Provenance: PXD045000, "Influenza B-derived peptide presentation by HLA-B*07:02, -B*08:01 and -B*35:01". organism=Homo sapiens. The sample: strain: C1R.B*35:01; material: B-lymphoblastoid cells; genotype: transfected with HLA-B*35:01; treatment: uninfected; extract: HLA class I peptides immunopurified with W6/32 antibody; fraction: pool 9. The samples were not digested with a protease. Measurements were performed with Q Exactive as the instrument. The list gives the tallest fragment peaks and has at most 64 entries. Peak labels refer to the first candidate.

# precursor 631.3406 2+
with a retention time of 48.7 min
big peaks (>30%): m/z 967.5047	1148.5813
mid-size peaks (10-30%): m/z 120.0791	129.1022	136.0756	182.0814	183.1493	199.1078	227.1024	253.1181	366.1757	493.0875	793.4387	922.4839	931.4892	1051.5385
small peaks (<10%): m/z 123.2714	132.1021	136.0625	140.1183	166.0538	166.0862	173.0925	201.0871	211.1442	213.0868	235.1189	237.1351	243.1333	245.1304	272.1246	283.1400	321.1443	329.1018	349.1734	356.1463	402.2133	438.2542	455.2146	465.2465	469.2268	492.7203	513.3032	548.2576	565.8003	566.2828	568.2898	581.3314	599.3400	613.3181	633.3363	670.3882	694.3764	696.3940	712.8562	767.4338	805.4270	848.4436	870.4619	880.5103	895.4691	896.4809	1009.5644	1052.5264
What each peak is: 182.08 (y1 +Y), 253.12 (y2 +A), 566.28 (y5 +IAE), 694.38 (y6 +K), 793.44 (y7 +V), 922.48 (y8 +E), 1051.54 (y9 +E), 1148.58 (y10 +P), 211.14 (b2 +LP), 469.23 (b4 +EE), 568.29 (b5 +V), 696.39 (b6 +K), 880.51 (b8 +IA), 1009.56 (b9 +E), 565.80 (y10-H2O++), 183.15 (a2), 173.09 (AE-CO internal), 199.11 (PE-CO internal), 201.09 (AE internal), 227.10 (PE internal), 272.12 (AEA internal), 356.15 (PEE internal), 455.21 (PEEV internal), 136.08 (imm. Y)
Proposed sequence: LPEEVKIAEAY
Estimated confidence: 0.99
Modifications: none; Formula: C58H92N12O19; Backbone bonds with an ion: 9 of 10; Source protein: ADP-ribosylation factor-binding protein GGA1 (GGA1, Q9UJY5); Location: 126-136; Species: Homo sapiens; Residues whose order the peaks leave open: I7-A8